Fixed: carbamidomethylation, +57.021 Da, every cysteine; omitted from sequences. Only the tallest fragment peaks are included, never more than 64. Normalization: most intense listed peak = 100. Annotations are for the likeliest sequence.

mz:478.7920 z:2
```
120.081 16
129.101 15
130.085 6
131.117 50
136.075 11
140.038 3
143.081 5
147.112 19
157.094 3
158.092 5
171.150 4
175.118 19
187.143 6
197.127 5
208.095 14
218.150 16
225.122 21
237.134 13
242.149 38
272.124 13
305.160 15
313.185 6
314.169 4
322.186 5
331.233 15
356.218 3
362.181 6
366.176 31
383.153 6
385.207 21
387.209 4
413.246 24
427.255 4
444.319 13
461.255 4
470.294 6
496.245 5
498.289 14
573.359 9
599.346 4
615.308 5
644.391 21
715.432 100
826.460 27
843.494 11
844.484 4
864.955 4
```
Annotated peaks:
147.11,y1 +K
218.15,y2 +A
331.23,y3 +L
444.32,y4 +L
573.36,y5 +E
644.39,y6 +A
715.43,y7 +A
843.49,y8 +Q
242.15,b2 +LQ
313.19,b3 +A
129.10,y1-H2O
130.09,y1-NH3
826.46,y8-NH3
413.25,y8-H2O²⁺
225.12,b2-NH3
496.25,b5-NH3
143.08,internal AA
272.12,internal AAE
314.17,internal AEL
356.22,internal ELL
385.21,internal AAEL
427.26,internal AELL
Top candidate: LQAAELLAK (0.99)
Elemental formula: C43H77N11O13
Mass error: -0.8 ppm
Intensity explained: 61%
Bond coverage: 8 of 8
Order taken from the database: none

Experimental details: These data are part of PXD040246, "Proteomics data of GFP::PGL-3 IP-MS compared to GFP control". The specimen is from Caenorhabditis elegans. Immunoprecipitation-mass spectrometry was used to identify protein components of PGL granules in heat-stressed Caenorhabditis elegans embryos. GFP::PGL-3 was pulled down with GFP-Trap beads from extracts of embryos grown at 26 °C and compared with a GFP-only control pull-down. Conditions of this sample: material: embryos; treatment: heat stress (26 °C); extract: GFP-Trap immunoprecipitation. The sample was digested using trypsin. These are HCD spectra acquired on Orbitrap Exploris 480.